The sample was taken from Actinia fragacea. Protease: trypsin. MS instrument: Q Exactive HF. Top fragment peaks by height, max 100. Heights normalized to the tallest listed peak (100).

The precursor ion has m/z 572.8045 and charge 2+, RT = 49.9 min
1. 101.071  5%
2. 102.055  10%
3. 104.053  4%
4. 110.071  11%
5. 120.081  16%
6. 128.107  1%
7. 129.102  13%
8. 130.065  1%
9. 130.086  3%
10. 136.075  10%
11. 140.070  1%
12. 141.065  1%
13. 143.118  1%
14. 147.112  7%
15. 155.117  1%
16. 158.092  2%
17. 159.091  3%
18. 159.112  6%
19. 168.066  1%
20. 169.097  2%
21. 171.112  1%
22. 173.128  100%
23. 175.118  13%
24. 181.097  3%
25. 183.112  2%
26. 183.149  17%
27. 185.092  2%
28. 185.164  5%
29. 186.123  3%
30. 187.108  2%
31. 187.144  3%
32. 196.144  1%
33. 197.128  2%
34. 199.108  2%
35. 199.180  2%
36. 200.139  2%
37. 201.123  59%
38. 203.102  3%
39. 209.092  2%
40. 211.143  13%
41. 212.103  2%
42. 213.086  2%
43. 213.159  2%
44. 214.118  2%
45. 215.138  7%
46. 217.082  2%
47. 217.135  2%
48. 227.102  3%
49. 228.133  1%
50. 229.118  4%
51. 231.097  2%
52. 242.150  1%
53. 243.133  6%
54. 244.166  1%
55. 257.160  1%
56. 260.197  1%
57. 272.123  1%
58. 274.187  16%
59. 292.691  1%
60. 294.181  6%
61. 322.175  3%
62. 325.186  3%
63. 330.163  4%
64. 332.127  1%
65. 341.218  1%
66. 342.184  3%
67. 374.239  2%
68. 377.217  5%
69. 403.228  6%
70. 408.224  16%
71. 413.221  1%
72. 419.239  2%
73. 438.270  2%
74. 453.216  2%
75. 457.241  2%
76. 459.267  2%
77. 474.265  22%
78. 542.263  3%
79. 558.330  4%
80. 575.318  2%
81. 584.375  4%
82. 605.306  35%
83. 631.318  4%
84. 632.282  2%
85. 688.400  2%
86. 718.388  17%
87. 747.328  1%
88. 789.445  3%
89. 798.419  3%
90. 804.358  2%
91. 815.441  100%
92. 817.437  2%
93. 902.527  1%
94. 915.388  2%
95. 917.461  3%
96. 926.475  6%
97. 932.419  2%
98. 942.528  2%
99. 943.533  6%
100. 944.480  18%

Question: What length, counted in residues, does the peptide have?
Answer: It has 10 residues.

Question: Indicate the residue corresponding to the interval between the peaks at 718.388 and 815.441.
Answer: Observed difference: 97.053. Matching residue: proline (P). Residue mass: 97.053.

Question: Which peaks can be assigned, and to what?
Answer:
m/z 175.118: y(1) +R
m/z 274.187: y(2) +V
m/z 403.228: y(3) +E
m/z 474.265: y(4) +A
m/z 605.306: y(5) +M
m/z 718.388: y(6) +L
m/z 815.441: y(7) +P
m/z 408.224: y(7)++
m/z 944.480: y(8) +E
m/z 201.123: b(2) +SL
m/z 330.163: b(3) +E
m/z 158.092: y(1)-NH3
m/z 257.160: y(2)-NH3
m/z 457.241: y(4)-NH3
m/z 798.419: y(7)-NH3
m/z 926.475: y(8)-H2O
m/z 183.112: b(2)-H2O
m/z 173.128: a(2)
m/z 183.149: int. PL-CO
m/z 199.108: int. EP-CO
m/z 209.092: int. EP-H2O
m/z 211.143: int. PL
m/z 215.138: int. LE-CO
m/z 227.102: int. EP
m/z 229.118: int. EV
m/z 243.133: int. LE
m/z 332.127: int. MAE
m/z 342.184: int. PLM
m/z 413.221: int. PLMA
m/z 542.263: int. PLMAE
m/z 102.055: Imm-E
m/z 104.053: Imm-M

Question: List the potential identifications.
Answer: SLEPLMAEVR
Estimated probability: 99%
Other contenders: none

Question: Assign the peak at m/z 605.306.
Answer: The peak at m/z 605.306 is assigned to y(5), which represents the last 5 residues (MAEVR), charge 1+.

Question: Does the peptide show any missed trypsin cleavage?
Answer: Count: 0.

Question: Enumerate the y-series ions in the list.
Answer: y1, y2, y3, y4, y5, y6, y7 and y8.

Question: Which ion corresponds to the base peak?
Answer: The signal at m/z 815.441 is annotated y(7): the last 7 residues (PLMAEVR), charge 1+.